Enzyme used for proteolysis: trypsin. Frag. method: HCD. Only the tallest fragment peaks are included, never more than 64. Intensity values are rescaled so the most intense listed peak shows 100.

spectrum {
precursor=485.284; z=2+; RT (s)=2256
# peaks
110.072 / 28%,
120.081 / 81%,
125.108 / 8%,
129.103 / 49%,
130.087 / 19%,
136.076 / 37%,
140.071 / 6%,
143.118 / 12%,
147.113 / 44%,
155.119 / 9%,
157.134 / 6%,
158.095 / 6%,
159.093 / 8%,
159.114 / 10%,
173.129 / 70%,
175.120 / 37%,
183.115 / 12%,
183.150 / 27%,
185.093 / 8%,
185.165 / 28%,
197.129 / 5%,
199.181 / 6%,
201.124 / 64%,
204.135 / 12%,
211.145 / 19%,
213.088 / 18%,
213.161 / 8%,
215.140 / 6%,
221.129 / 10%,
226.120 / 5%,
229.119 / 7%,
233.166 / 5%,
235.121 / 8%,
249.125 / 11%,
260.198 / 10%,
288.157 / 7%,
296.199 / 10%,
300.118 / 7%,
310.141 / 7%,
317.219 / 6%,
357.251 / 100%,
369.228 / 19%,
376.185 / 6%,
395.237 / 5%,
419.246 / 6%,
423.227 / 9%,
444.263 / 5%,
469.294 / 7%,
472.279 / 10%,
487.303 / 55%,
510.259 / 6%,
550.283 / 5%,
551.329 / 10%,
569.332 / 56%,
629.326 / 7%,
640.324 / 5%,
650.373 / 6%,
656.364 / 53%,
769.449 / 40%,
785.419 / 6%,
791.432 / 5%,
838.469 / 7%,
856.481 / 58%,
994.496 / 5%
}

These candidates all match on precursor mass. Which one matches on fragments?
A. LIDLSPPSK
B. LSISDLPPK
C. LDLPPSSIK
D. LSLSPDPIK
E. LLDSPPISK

LSLSPDPIK, candidate D.

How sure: 99%
Peak assignments:
- 147.113: y1
- 260.198: y2
- 357.251: y3
- 472.279: y4
- 569.332: y5
- 656.364: y6
- 769.449: y7
- 856.481: y8
- 201.124: b2
- 129.103: y1-H2O
- 130.087: y1-NH3
- 838.469: y8-H2O
- 183.115: b2-H2O
- 296.199: b3-H2O
- 173.129: a2
- 183.150: internal PI-CO
- 185.093: internal SP
- 211.145: internal PI
- 213.088: internal PD
- 288.157: internal SLS
- 300.118: internal SPD
- 310.141: internal PDP
- 423.227: internal PDPI